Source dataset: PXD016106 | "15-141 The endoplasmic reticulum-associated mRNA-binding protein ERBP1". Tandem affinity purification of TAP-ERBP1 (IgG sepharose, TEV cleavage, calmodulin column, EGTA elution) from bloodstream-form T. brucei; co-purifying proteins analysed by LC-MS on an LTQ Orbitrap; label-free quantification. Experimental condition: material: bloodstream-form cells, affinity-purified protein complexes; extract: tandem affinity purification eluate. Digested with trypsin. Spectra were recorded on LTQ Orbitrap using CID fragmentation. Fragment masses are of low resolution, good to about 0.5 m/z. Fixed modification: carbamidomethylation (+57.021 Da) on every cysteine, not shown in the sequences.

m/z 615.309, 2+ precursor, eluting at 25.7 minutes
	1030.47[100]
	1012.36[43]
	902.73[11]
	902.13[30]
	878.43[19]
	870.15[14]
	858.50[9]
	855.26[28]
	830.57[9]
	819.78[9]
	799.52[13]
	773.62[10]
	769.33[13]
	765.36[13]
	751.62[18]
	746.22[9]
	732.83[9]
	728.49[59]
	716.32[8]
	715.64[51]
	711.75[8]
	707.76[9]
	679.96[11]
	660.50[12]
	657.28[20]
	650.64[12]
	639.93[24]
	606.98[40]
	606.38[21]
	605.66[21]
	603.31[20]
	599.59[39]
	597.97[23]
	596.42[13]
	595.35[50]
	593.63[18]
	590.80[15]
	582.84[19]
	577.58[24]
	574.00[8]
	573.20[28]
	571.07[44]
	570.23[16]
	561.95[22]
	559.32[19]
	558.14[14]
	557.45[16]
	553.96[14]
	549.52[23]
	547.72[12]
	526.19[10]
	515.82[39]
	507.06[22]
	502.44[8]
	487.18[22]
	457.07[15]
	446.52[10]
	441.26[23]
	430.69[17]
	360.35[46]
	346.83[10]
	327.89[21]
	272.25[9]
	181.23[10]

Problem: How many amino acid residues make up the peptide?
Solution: Peptide length = 13 residues.

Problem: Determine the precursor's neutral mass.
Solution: 1228.603 Da [(m/z − 1.00728) × 2].

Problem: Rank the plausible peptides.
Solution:
1) AQQEEAAAAAAAK | very high

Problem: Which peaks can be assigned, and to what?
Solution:
m/z 360.35: y4
m/z 573.20: y7
m/z 902.13: y10
m/z 1030.47: y11
m/z 515.82: y11^2
m/z 327.89: b3
m/z 457.07: b4
m/z 657.28: b6
m/z 728.49: b7
m/z 870.15: b9
m/z 1012.36: b11
m/z 558.14: a5
m/z 606.38: parent-18^2
m/z 574.00: y7 M+1

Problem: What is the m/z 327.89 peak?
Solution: At m/z 327.89: b3, corresponding to the first 3 residues (AQQ), charge 1+.

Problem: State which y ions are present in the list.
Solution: y4, y7, y10 and y11.

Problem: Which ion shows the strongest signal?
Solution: m/z 1030.47 corresponds to y11, i.e. the last 11 residues (QEEAAAAAAAK), charge 1+.